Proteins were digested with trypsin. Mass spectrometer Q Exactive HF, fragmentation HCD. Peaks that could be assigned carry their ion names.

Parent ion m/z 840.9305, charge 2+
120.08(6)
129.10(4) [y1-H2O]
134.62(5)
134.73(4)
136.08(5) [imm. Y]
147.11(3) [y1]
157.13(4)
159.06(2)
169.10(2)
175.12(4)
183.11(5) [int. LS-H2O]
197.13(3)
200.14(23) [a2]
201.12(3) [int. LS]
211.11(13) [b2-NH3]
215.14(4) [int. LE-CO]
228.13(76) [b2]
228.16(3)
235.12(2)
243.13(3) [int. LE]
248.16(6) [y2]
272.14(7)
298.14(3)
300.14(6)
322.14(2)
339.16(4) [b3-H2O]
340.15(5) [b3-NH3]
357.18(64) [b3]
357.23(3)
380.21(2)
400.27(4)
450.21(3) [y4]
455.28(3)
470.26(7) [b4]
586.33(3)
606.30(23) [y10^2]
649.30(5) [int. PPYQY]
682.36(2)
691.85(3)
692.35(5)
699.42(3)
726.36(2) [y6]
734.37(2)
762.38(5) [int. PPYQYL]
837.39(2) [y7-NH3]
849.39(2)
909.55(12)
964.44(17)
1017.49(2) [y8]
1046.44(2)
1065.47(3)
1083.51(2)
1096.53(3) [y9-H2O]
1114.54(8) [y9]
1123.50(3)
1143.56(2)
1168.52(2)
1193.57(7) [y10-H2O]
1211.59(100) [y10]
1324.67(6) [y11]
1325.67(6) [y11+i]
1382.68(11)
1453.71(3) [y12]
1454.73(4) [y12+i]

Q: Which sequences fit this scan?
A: NLEIPPYQYLSDTK (secure, 99%)